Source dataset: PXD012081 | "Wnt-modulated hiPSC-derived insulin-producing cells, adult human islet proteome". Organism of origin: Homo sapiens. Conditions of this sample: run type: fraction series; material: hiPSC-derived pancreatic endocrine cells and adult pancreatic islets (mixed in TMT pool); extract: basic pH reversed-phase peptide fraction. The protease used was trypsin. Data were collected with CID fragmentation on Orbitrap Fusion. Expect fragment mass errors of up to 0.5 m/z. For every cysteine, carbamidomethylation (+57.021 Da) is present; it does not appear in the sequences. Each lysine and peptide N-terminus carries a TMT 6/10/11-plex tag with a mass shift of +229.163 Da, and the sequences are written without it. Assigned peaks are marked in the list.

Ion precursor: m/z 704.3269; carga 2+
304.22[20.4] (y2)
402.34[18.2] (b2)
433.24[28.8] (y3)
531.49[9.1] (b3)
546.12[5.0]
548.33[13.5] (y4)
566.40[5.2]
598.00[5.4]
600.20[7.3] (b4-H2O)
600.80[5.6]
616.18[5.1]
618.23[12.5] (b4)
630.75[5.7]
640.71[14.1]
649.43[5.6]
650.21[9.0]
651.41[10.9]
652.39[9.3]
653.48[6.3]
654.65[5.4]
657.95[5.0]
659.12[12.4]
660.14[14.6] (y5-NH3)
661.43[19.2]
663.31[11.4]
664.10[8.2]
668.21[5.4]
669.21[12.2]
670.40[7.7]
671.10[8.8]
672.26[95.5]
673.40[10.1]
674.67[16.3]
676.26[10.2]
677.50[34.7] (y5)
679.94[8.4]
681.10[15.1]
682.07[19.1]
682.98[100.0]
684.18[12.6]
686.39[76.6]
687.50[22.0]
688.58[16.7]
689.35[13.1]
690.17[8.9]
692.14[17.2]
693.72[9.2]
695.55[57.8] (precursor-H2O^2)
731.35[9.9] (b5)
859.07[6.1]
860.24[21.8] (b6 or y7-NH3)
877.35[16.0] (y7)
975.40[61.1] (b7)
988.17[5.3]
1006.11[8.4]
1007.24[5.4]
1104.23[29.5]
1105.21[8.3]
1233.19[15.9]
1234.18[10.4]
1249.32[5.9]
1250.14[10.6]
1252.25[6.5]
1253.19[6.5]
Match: GDESLEDEER
Estimated confidence: 99%
PTMs: only the fixed ones; Share of listed intensity explained: 30%; Bond coverage: 7 of 9; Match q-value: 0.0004; Organism: Homo sapiens